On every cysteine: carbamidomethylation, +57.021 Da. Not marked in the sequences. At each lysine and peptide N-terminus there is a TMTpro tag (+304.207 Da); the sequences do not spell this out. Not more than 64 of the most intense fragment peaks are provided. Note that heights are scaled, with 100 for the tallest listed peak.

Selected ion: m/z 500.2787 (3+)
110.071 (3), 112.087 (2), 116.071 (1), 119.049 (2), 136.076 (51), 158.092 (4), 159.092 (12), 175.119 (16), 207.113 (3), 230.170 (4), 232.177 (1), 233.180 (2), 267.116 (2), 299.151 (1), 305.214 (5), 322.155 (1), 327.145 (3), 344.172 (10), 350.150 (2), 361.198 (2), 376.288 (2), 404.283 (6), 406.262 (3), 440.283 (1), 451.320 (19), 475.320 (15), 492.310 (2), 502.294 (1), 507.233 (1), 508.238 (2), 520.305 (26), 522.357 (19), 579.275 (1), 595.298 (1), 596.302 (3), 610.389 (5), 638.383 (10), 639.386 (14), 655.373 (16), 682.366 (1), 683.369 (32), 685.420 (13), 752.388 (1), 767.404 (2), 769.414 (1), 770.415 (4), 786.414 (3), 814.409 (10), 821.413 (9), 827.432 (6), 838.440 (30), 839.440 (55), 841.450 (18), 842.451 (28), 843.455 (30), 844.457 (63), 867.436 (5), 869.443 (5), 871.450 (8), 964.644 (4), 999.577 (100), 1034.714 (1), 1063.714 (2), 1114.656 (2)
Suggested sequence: TNYMYAK
Posterior probability: 99%
Also possible: none in contention
Modified residues: only the fixed ones
Theoretical neutral mass: 1497.8147 Da
Mass error: -0.3 ppm
Bond coverage: 6 of 6
Protein: Neuronal pentraxin-1 (Nptx1, P47971)
Taxon: Rattus norvegicus
Order not fixed by the main ion series: none
Peak annotations:
mz,ion
136.076,imm(Y)
683.369,b3
520.305,b2
451.320,y1
522.357,y2
655.373,a3
685.420,y3
814.409,b4
305.214,whole tag
406.262,b1
786.414,a4
492.310,a2
502.294,b2-H2O

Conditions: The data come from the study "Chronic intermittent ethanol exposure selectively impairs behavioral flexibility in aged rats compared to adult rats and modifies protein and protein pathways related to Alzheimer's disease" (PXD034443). Sample from Rattus norvegicus. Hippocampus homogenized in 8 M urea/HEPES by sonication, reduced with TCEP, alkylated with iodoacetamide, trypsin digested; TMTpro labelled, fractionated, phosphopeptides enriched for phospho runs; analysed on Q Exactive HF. Sample conditions: material: hippocampus; time: young adult (8 weeks old at start); tmt mix: ethanol gavage and water gavage rats; fraction: 12. The protein sample was treated with trypsin for digestion. Acquired on Q Exactive HF.